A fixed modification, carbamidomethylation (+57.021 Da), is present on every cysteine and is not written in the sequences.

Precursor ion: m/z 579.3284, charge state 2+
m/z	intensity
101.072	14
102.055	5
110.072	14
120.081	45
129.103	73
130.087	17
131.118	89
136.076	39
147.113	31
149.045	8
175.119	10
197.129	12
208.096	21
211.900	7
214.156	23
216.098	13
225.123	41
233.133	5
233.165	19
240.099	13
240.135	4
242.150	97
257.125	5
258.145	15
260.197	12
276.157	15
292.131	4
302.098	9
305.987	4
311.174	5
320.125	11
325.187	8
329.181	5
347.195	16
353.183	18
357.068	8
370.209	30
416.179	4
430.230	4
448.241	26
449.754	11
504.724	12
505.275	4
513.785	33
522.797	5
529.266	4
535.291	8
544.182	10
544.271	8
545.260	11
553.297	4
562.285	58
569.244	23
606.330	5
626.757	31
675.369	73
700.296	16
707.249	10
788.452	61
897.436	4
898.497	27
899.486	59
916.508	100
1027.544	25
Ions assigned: [(916.508, "y8"), (242.150, "b2"), (129.103, "y1-H2O"), (675.369, "y6"), (788.452, "y7"), (899.486, "y8-NH3"), (562.285, "y5"), (225.123, "b2-NH3"), (513.785, "y9-H2O 2+"), (147.113, "y1"), (370.209, "b3"), (898.497, "y8-H2O"), (448.241, "y4"), (1027.544, "y9-NH3"), (214.156, "a2"), (353.183, "b3-NH3"), (130.087, "y1-NH3"), (347.195, "y3"), (258.145, "y2-H2O"), (276.157, "y2"), (101.072, "imm Q"), (216.098, "NT internal"), (545.260, "y5-NH3"), (449.754, "y8-H2O 2+"), (544.271, "y5-H2O"), (329.181, "y3-H2O"), (257.125, "QQ internal"), (102.055, "imm E"), (416.179, "NTAE internal"), (430.230, "y4-H2O")]
Best hit: LQQIINTAEK
Estimated probability: 0.99
Modifications: none | Formula: C50H88N14O17 | Calculated mass: 1156.6452 Da | Precursor error: -2.5 ppm | Explained intensity: 66% | Bond coverage: 8 of 9 | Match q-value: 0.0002 | Protein match: Ribonuclease J (rnj, Q18BF6) | Protein positions: 241-250 | Organism: Clostridioides difficile | Residues whose order the peaks leave open: L1-Q2

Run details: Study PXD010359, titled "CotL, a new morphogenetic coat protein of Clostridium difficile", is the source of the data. Taxonomy: Clostridioides difficile 630. Conditions of this sample: strain: 630; material: spores; extract: total spore proteins, urea 8 M. Protease: trypsin. These are HCD spectra acquired on Q Exactive HF.